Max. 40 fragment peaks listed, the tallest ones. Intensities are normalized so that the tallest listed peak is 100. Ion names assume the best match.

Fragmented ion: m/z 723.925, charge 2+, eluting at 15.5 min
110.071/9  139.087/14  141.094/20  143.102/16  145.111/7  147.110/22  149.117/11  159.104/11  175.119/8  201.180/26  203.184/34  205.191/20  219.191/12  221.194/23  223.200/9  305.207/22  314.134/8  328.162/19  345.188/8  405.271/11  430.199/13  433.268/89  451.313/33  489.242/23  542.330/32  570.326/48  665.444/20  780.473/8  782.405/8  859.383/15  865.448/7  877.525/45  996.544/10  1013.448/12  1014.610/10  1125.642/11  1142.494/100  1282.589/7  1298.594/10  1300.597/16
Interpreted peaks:
y1 451.31
y3 665.44
y4 780.47
y5 877.53
b1 433.27
b2 570.33
b4 782.41
b6 996.54
b5-H2O 865.45
a1 405.27
a2 542.33
internal-PDT 314.13
immonium H 110.07
Sequence: (+304.21)-QHPDTLK(+304.21)
Posterior probability: 50%
Next best: (+304.21)-QHPDTIK(+304.21), probability 50%
The sequence fits with Ile and with Leu.
Neutral mass: 1445.835 Da

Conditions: Taxonomy: Sus scrofa domesticus. Recorded for this sample: run type: fraction series; strain: Duroc x Landrace x Large White crossbred; material: longissimus dorsi skeletal muscle; multiplexed diets: control (1.31% lysine), lysine deficiency (0.83% lysine), lysine rescue, pooled reference; fraction: 8. The protease used was trypsin. Spectra were acquired by HCD fragmentation; the instrument was Orbitrap Fusion.